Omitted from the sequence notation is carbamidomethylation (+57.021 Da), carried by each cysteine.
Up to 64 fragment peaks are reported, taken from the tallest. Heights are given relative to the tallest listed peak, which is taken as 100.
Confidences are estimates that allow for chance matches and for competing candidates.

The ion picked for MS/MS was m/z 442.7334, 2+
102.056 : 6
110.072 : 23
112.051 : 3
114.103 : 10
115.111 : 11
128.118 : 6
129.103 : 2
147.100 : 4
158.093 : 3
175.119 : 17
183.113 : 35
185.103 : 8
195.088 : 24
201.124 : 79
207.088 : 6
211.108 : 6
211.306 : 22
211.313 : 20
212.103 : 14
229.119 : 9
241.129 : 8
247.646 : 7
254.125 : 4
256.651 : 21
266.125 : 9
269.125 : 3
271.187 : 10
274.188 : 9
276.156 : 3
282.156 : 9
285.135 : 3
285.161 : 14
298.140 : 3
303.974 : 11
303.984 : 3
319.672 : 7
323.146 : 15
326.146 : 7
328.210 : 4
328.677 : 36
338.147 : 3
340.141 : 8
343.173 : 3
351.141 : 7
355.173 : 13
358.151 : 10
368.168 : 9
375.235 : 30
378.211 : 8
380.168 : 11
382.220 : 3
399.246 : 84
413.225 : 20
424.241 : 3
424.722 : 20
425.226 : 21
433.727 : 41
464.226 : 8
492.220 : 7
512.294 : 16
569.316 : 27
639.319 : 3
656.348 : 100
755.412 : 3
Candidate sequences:
1) EVSGHTVR (confidence 0.99)
Formula: C36H61N13O13; Calculated mass: 883.4512 Da; Cleavages seen: 7 of 7; Protein match: SAFB-like transcription modulator (Sltm, Q8CH25); Observed mass: 883.452 Da; Order taken from the database: none
Fragment ions: 175.119 [y1]; 274.188 [y2]; 375.235 [y3]; 512.294 [y4]; 256.651 [y4²⁺]; 569.316 [y5]; 285.161 [y5²⁺]; 656.348 [y6]; 328.677 [y6²⁺]; 755.412 [y7]; 378.211 [y7²⁺]; 229.119 [b2]; 158.093 [y1-NH3]; 247.646 [y4-H2O²⁺]; 276.156 [y5-H2O²⁺]; 639.319 [y6-NH3]; 319.672 [y6-H2O²⁺]; 211.108 [b2-H2O]; 298.140 [b3-H2O]; 492.220 [b5-H2O]; 102.056 [a1]; 201.124 [a2]; 433.727 [p-H2O²⁺]; 195.088 [internal GH]; 110.072 [immonium H]

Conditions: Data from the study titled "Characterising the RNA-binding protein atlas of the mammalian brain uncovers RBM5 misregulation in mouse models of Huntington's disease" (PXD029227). The sample material stems from Mus musculus. The sample: material: brain hemisphere dissociated cells; genotype: wild type (R6/2 littermate); treatment: UV cross-linked (254 nm); extract: oligo(dT) pull-down of RNA-bound peptides; method: Q Exactive HF, C18 nanoLC, DDA. Enzyme used for proteolysis: trypsin. For these spectra the fragmentation method was HCD.